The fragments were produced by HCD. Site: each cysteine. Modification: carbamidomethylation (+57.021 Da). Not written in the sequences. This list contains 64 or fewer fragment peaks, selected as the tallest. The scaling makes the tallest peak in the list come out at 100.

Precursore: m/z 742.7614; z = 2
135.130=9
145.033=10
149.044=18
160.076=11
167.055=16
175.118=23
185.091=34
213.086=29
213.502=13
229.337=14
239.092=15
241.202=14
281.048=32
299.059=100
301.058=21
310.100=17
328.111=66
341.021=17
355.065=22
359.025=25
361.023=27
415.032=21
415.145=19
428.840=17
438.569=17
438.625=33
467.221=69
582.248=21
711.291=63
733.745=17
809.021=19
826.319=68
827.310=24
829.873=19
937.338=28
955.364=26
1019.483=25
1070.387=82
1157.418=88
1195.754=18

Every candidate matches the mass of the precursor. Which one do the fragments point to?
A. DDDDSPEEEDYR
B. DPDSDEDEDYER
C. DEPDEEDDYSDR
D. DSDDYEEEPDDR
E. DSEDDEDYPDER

Answer: B, DPDSDEDEDYER.

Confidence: almost certain, 99%
Assignments:
175.118 → y1
467.221 → y3
582.248 → y4
711.291 → y5
826.319 → y6
955.364 → y7
1070.387 → y8
1157.418 → y9
213.086 → b2
328.111 → b3
415.145 → b4
310.100 → b3-H2O
185.091 → a2